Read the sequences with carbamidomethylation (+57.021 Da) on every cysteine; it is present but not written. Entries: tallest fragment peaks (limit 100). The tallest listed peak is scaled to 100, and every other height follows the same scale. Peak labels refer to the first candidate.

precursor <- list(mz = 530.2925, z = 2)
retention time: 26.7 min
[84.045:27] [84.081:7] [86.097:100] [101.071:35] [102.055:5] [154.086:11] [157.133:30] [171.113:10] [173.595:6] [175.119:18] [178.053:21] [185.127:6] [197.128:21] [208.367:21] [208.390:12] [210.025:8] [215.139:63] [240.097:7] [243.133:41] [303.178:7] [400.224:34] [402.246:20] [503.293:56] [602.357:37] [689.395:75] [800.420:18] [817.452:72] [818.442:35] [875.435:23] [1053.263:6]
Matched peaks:
m/z 86.097: imm L/I
m/z 689.395: y6
m/z 817.452: y7
m/z 215.139: a2
m/z 503.293: y4
m/z 243.133: b2
m/z 602.357: y5
m/z 101.071: imm Q
m/z 400.224: y7-H2O^2
m/z 84.045: imm E-H2O
m/z 402.246: y3
m/z 175.119: y1
m/z 800.420: y7-NH3
m/z 303.178: y2
m/z 102.055: imm E
Peptide: LEQSVTVQR 0.99
Theoretical neutral mass: 1058.5720 Da
Error: -1.5 ppm
Share of listed intensity explained: 73%
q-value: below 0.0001
From protein: tRNA-processing ribonuclease BN (RAM_04300, A0A9R0NRP7)
Residues: 302-310
Neutral mass: 1058.570 Da
Order taken from the database: L1-E2

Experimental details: Origin (species): Amycolatopsis mediterranei S699. Conditions of this sample: material: cells. Enzymatic digestion was performed using trypsin. Which instrument? Q Exactive.